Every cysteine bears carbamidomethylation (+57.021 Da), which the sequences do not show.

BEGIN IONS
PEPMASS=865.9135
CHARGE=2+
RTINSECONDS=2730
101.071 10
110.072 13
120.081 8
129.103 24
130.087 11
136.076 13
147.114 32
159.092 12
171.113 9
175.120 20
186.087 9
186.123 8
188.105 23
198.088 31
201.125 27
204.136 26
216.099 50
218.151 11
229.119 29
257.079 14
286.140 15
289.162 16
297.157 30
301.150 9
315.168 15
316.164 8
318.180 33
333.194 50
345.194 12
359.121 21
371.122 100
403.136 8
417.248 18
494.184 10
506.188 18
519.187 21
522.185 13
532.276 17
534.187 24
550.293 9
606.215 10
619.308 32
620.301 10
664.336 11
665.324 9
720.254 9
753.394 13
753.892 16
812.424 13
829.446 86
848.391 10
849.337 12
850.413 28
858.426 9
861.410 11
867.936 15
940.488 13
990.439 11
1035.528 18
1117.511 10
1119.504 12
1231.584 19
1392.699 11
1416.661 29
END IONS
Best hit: NTVGQNCQPLSDVNGK (confidence 0.99)
Mods: only the fixed ones; Molecular formula: C69H115N23O27S; Monoisotopic mass: 1729.8053 Da; Error: +4.1 ppm; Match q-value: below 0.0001; Protein match: Lem3p (LEM3, A0A1D8PHB8); Residues: 213-228; Protein's organism: Candida albicans
Peak annotations:
101.07,imm Q
129.10,y1-H2O
130.09,y1-NH3
147.11,y1
186.09,int. GQ
186.12,y2-H2O
188.11,a2
198.09,b2-H2O
201.13,int. TV
204.14,y2
216.10,b2
297.16,b3-H2O
301.15,y3-NH3
315.17,b3
318.18,y3
417.25,y4
532.28,y5
619.31,y6
812.42,y8-NH3
829.45,y8
940.49,y9-NH3
1231.58,y11
1416.66,y13

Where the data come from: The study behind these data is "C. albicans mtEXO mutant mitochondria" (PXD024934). The sample was taken from Candida albicans. Sample details: material: isolated mitochondria; extract: FASP trypsin digest. Proteins were proteolysed with trypsin. Fragment spectra were generated by HCD and measured on LTQ Orbitrap Elite.